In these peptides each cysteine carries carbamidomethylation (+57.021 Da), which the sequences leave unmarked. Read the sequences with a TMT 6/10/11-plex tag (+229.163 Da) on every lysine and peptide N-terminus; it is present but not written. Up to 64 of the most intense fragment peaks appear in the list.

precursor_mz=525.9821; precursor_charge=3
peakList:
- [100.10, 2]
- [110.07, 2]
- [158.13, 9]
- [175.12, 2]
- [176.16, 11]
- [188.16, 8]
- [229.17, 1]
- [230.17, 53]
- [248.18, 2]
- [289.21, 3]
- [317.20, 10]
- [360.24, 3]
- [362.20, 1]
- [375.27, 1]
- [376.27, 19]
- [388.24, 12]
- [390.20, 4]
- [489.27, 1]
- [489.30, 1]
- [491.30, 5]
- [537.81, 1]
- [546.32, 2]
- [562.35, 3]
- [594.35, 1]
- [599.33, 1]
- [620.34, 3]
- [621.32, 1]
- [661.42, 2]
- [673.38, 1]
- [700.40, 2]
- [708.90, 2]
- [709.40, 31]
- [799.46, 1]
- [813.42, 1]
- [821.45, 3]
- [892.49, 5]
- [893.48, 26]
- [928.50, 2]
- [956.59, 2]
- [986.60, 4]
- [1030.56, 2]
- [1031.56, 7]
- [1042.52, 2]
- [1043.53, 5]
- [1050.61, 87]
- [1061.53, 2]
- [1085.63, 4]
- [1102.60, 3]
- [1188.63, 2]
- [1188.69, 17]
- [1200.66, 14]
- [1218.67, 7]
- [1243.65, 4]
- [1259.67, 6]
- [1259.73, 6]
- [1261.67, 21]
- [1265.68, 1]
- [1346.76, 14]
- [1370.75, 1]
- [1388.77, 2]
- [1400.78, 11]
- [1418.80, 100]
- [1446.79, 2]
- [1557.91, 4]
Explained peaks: {"y1 +K": 376.27, "y2 +D": 491.30, "y3 +E": 620.34, "y4^2 +K": 489.30, "y5^2 +N": 546.32, "y6 +P": 1188.69, "y7 +A": 1259.73, "b1 +S": 317.20, "b2 +A": 388.24, "b4 +PN": 599.33, "b5 +K": 956.59, "b6 +E": 1085.63, "b7 +D": 1200.66, "y5-NH3^2": 537.81, "a1": 289.21, "a2": 360.24, "intact tag": 230.17}
Sequences that fit:
1. SAPNKEDK, secure
Intensity explained: 28%
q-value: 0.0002
From protein: SAFB-like transcription modulator (NEMVEDRAFT_v1g244062, A7SAZ9)
Residues: 246-253
Protein's organism: Nematostella vectensis
Precursor neutral mass: 1574.924 Da
Order not fixed by the main ion series: none

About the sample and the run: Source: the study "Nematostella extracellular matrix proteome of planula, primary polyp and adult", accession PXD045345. The analysed material came from Nematostella vectensis. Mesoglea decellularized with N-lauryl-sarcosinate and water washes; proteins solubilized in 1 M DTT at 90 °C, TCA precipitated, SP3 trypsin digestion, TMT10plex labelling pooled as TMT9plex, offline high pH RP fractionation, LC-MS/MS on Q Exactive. Conditions of this sample: material: decellularized mesoglea (extracellular matrix). The proteins had been digested by trypsin. MS instrument: Q Exactive.